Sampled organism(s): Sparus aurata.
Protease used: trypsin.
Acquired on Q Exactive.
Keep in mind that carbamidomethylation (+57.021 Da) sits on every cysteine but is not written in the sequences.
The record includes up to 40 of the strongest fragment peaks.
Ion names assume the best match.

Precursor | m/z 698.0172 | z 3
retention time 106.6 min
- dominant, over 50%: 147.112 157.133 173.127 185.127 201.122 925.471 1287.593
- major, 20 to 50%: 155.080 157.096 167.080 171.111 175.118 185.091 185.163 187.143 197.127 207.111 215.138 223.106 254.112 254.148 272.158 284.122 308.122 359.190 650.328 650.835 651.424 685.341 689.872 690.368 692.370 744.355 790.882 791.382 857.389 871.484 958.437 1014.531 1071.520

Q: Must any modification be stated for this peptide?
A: No, there is none to report.

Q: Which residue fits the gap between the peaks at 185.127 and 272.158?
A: The match is serine (S): gap 87.031, residue mass 87.032.

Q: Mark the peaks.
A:
147.112	y1 +K
685.341	y5
857.389	y7 +GD
958.437	y8 +T
1071.520	y9 +L
1287.593	y11 +SE
744.355	y13²⁺ +TV
185.127	b2 +LA
272.158	b3 +S
254.148	b3-H2O
157.133	a2
308.122	int SYG

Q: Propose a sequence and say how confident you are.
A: LASYGITVSELTGDHQLCK (0.99)

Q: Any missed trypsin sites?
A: There are none.

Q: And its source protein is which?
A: U5 small nuclear ribonucleoprotein 200 kDa helicase (SNRNP200, A0A671XRR3), residues 557 to 575.